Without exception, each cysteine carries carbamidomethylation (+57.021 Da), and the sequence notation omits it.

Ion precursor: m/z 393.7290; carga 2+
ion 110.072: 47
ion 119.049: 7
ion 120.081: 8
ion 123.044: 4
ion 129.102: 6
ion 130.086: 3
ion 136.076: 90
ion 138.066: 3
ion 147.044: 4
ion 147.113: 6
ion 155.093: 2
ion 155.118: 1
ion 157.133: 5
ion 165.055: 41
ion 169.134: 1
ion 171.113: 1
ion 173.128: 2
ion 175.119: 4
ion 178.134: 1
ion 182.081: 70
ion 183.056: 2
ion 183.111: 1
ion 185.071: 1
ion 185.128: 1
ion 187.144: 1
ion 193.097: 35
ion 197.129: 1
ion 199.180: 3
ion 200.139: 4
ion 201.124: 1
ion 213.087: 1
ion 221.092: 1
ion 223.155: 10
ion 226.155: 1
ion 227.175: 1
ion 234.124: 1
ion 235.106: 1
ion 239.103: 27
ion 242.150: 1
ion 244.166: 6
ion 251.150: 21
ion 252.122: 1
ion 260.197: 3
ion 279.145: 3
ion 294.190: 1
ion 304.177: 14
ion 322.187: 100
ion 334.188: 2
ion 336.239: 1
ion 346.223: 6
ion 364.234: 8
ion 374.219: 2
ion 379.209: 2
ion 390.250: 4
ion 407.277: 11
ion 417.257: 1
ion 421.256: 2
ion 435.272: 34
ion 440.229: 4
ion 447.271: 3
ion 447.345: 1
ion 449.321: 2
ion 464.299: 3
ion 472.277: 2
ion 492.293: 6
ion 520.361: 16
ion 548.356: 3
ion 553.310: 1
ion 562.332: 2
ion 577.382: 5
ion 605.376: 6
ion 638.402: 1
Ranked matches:
1. ALHLIGY [high]
Mods: none
Molecular formula: C38H59N9O9
Theoretical neutral mass: 785.4436 Da
Precursor mass error: -0.2 ppm
Neutral mass: 785.443 Da
Termini: one end was not made by the enzyme
Order not shown by the fragments: A1-L2
Peak assignments:
b3	322.19
imm. Y	136.08
y1	182.08
imm. H	110.07
b4	435.27
y2	239.10
internal LH	251.15
a5	520.36
b3-H2O	304.18
a4	407.28
internal LH-CO	223.16
internal LHL	364.23
b6	605.38
a2	157.13
a6	577.38
b5	548.36
internal LI-CO	199.18
internal HLIG	421.26
y2-H2O	221.09
internal LI	227.18
internal IG	171.11
b4-H2O	417.26
b2	185.13
a3	294.19

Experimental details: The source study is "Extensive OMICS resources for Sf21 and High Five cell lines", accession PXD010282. The study's record names Spodoptera frugiperda and Trichoplusia ni. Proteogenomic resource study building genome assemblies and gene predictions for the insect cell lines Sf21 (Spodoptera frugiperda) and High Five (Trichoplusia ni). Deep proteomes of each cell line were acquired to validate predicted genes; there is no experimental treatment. The digest was prepared with trypsin. Where isotope peaks gave a fragment's charge, it was converted to its singly charged m/z.